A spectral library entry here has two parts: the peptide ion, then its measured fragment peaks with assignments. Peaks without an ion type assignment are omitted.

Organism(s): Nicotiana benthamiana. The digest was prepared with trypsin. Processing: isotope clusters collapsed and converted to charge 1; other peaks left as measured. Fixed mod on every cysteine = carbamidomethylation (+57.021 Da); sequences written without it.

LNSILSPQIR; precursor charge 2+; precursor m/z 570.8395
#1 175.119, 273 <y1>
#2 200.139, 68 <a2>
#3 211.108, 94 <b2-17>
#4 228.134, 291 <b2>
#5 297.156, 241 <b3-18>
#6 315.166, 277 <b3>
#7 410.240, 70 <b4-18>
#8 513.313, 218 <y4>
#9 600.346, 537 <y5>
#10 713.430, 999 <y6>
#11 826.512, 216 <y7>
#12 913.545, 615 <y8>
#13 1027.594, 51 <y9>
Estimated confidence: 99%

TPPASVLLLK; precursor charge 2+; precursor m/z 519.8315
#1 129.102, 112 <y1-18>
#2 130.086, 28 <y1-17>
#3 141.102, 20 <int PA-28>
#4 147.113, 68 <y1>
#5 169.097, 25 <int PA>
#6 171.113, 489 <a2>
#7 181.097, 17 <b2-18>
#8 199.108, 192 <b2>
#9 199.180, 85 <int LL-28>
#10 227.175, 64 <int LL>
#11 260.197, 35 <y2>
#12 355.197, 38 <int PASV>
#13 373.281, 21 <y3>
#14 468.281, 84 <int PASVL>
#15 486.364, 20 <y4>
#16 581.365, 98 <int PASVLL>
#17 672.464, 61 <y6>
#18 743.503, 61 <y7>
#19 840.554, 999 <y8>
#20 937.608, 514 <y9>
Estimated confidence: 99%